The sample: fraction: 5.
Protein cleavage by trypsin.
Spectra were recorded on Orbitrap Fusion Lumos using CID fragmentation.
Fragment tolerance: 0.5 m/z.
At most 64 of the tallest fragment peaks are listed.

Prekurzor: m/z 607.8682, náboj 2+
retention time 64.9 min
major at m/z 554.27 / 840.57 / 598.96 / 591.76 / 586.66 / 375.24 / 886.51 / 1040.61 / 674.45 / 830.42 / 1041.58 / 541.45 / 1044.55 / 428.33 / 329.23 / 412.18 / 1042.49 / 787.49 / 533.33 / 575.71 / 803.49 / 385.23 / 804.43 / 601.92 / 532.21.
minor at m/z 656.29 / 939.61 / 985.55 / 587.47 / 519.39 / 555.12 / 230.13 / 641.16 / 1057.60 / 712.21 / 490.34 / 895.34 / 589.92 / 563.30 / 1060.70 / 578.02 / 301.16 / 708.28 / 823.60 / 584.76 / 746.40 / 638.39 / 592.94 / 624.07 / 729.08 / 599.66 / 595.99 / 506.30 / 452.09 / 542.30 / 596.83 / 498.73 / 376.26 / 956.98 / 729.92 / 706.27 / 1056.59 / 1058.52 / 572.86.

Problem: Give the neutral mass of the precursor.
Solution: 1213.722 Da, i.e. (m/z − 1.00728) × 2.

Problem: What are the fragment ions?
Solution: {"y3 +VTR": 375.24, "y4 +D": 490.34, "y6 +PS": 674.45, "y7 +L": 787.49, "y8 +V": 886.51, "b1 +[TMT6plex]-V": 329.23, "b2 +V": 428.33, "b3 +L": 541.45, "b4 +P": 638.39, "b6 +SD": 840.57, "b7 +V": 939.61, "b8 +T": 1040.61, "y6-H2O": 656.29, "y7-H2O++": 385.23, "p-H2O++": 598.96, "y3 iso1": 376.26, "b3 iso1": 542.30, "b8 iso1": 1041.58}

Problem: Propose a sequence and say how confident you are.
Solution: [TMT6plex]-VVLPSDVTR (confidence 0.99)

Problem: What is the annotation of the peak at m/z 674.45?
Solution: The ion y6 accounts for m/z 674.45: the last 6 residues (PSDVTR), charge 1+.